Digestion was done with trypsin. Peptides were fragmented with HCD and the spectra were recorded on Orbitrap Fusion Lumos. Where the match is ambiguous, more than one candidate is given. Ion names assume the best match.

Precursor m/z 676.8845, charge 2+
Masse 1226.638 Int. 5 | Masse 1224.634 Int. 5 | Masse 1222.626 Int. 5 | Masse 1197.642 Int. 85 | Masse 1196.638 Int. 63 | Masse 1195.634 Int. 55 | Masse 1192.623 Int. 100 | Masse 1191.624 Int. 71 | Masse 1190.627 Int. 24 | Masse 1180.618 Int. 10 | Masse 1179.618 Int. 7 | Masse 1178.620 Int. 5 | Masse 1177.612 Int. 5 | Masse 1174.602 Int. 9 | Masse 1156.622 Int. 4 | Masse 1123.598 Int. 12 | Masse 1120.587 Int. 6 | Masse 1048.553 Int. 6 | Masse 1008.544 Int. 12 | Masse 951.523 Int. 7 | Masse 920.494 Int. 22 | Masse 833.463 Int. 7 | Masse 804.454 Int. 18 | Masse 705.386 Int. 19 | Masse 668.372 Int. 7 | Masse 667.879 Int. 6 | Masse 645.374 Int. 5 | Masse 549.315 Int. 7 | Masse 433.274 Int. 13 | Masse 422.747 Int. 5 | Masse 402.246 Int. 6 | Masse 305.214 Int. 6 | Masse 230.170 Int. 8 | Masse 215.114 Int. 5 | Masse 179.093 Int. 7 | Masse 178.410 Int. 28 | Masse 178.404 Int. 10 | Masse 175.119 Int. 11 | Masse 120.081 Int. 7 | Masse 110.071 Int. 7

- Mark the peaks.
  m/z 175.119: y1 +R
m/z 402.246: y4 +GLG
m/z 549.315: y5 +F
m/z 833.463: y8 +GQV
m/z 920.494: y9 +S
m/z 433.274: b1 +(+304.21)-Q
m/z 705.386: b4 +SGQ
m/z 804.454: b5 +V
m/z 951.523: b6 +F
m/z 1008.544: b7 +G
m/z 215.114: y2-NH3
m/z 667.879: precursor-H2O++
m/z 668.372: precursor-NH3++
m/z 120.081: immonium F
m/z 305.214: tag ion

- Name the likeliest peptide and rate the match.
  (+304.21)-QSGQVFGLGR
Assignment confidence: almost certain
Close rivals: -

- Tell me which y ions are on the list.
  y1, y4, y5, y8 and y9.